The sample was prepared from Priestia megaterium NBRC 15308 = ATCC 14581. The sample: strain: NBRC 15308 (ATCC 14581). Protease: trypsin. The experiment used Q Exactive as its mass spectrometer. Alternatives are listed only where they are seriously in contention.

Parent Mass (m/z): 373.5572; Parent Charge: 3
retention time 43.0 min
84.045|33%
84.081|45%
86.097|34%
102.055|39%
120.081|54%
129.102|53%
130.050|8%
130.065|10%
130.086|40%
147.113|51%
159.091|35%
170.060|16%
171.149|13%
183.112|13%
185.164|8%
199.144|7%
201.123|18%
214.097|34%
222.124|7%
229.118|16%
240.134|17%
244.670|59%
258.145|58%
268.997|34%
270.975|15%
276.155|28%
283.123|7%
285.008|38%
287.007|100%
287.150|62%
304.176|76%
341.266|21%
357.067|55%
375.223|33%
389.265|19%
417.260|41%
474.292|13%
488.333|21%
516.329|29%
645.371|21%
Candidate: FRLVEVVEK (99%)
Modified residues: none; Calculated mass: 1117.6495 Da; Precursor mass error: +0.2 ppm; Intensity explained: 63%; Bonds covered: 7 of 8; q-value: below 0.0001; From protein: Small ribosomal subunit protein uS17 (rpsQ, A0A0B6AIF5); Protein positions: 75-83; Measured neutral mass: 1117.650 Da
Annotation:
84.045: imm(E-H2O)
84.081: imm(K-NH3)
86.097: imm(L/I)
102.055: imm(E)
120.081: imm(F)
129.102: y1-H2O
130.086: y1-NH3
147.113: y1
171.149: internal-VV-CO
199.144: internal-VV
201.123: internal-VE-CO
229.118: internal-VE
258.145: y2-H2O
276.155: y2
287.150: b2-NH3
304.176: b2
375.223: y3
389.265: a3
417.260: b3
474.292: y4
488.333: a4
516.329: b4
645.371: b5